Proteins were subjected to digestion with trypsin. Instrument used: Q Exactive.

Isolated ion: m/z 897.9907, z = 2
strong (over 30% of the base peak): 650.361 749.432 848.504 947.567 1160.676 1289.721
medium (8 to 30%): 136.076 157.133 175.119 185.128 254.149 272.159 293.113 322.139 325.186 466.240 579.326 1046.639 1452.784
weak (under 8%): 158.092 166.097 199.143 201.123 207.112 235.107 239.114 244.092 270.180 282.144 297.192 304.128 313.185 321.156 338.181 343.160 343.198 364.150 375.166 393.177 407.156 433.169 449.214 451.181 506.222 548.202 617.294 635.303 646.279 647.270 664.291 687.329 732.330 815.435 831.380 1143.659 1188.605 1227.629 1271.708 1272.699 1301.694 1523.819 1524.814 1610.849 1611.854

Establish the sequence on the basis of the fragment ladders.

The neutral mass calculated from the precursor m/z 897.9907 and charge 2+ is 1793.967 Da.

y series, read from the C-terminus, beginning at water plus a proton (19.018):
y1 175.119: +156.101 = R
y2 338.181: +163.062 = Y
y3 466.240: +128.059 = Q
y4 579.326: +113.086 = L/I
y5 650.361: +71.035 = A
y6 749.432: +99.071 = V
y7 848.504: +99.072 = V
y8 947.567: +99.063 = V
y9 1046.639: +99.072 = V
y10 1160.676: +114.037 = N
y11 1289.721: +129.045 = E
y12 1452.784: +163.063 = Y
y13 1523.819: +71.035 = A
y14 1610.849: +87.030 = S
From: last y ion; to: whole peptide (MH+); difference: 184.13 = possibly A + L/I (order not shown)

In the b series, reading runs from the N-terminus and begins at a proton (1.007):
b2 185.128: +184.121 = possibly A + L/I (order not shown)
b3 272.159: +87.031 = S
b4 343.198: +71.039 = A
b6 635.303: +292.105 = possibly E + Y (order not shown)

What the steps support is [gap 184.121]SAYENVVVVALQYR; they leave the rest open. L = Leu or Ile.

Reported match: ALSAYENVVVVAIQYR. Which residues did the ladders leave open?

184.121 = AL (calculated 184.121)
Total: 1793.968 Da calculated, 1793.967 Da from the precursor.

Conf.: 99%
What each peak is: 136.08 -> immonium Y; 157.13 -> a2; 158.09 -> y1-NH3; 175.12 -> y1; 185.13 -> b2; 199.14 -> int. VV; 201.12 -> int. LS; 207.11 -> int. AY-CO; 235.11 -> int. AY; 244.09 -> int. EN; 254.15 -> b3-H2O; 270.18 -> int. VVA; 272.16 -> b3; 293.11 -> int. YE; 304.13 -> int. SAY-H2O; 313.19 -> int. NVV; 321.16 -> y2-NH3; 322.14 -> int. SAY; 325.19 -> b4-H2O; 338.18 -> y2; 343.16 -> int. ENV; 343.20 -> b4; 364.15 -> int. AYE; 407.16 -> int. YEN; 449.21 -> y3-NH3; 451.18 -> int. SAYE; 466.24 -> y3; 506.22 -> int. YENV; 579.33 -> y4; 617.29 -> b6-H2O; 635.30 -> b6; 650.36 -> y5; 749.43 -> y6; 831.38 -> b8-NH3; 848.50 -> y7; 947.57 -> y8; 1046.64 -> y9; 1143.66 -> y10-NH3; 1160.68 -> y10; 1271.71 -> y11-H2O; 1272.70 -> y11-NH3; 1289.72 -> y11; 1452.78 -> y12; 1523.82 -> y13; 1524.81 -> y13 isotope; 1610.85 -> y14; 1611.85 -> y14 isotope